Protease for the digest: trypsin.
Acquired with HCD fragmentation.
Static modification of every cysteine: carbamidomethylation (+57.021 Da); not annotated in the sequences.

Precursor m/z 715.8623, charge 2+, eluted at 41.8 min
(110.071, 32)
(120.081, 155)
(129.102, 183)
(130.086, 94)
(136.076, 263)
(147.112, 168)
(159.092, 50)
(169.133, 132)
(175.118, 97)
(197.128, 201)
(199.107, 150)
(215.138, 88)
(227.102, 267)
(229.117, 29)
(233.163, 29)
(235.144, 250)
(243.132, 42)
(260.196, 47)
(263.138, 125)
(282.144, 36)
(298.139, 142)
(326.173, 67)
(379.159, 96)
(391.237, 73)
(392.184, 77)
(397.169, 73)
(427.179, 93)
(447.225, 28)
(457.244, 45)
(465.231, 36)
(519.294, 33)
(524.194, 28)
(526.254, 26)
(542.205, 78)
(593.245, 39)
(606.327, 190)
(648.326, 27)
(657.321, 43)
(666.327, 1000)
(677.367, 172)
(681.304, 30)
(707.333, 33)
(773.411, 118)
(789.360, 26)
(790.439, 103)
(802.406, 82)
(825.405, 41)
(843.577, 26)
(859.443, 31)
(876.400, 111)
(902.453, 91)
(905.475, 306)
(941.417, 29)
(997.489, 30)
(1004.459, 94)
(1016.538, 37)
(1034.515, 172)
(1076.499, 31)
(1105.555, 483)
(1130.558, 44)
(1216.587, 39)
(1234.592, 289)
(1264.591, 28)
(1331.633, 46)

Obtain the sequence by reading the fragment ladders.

The precursor ion at m/z 715.8623 carries charge 2+, so its neutral mass is 1429.710 Da.

y ions in order from the C-terminus, measured from water plus a proton (19.018):
y1 147.112: +128.094 = K
y2 260.196: +113.084 = L/I
y3 391.237: +131.041 = M
y4 519.294: +128.057 = Q
y5 606.327: +87.033 = S
y6 677.367: +71.040 = A
y7 790.439: +113.072 = L/I
y8 905.475: +115.036 = D
y9 1034.515: +129.040 = E
y10 1105.555: +71.040 = A
y11 1234.592: +129.037 = E
From the last y ion to the intact peptide (MH+): 196.13 = a gap that could be P + V

b ladder, read from the N-terminal end, beginning with a proton (1.007):
b2 197.128: +196.121 = a gap that could be P + V
b3 326.173: +129.045 = E
b5 526.254: +200.081 = a gap that could be A + E
b(n) 825.405: +299.151 = a gap that could be L/I + W

What the steps support is (196.121 Da)EAEDLASQMLK; they leave the rest open. Any L could be I.

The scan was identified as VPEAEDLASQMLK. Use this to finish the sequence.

- VP: calculated 196.121, observed 196.121
Total: 1429.712 Da calculated, 1429.710 Da from the precursor.

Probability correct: 99%
Fragment assignments: y1-H2O at 129.102; y1-NH3 at 130.086; y1 at 147.112; a2 at 169.133; b2 at 197.128; int PE-CO at 199.107; int PE at 227.102; int DL at 229.117; y2 at 260.196; int PEA at 298.139; b3 at 326.173; y3 at 391.237; int PEAE at 427.179; y4 at 519.294; b5 at 526.254; int PEAED at 542.205; y5 at 606.327; y12-H2O(2+) at 657.321; y12(2+) at 666.327; y6 at 677.367; y7 at 790.439; b8 at 825.405; y8 at 905.475; y9 at 1034.515; y10 at 1105.555; y11-H2O at 1216.587; y11 at 1234.592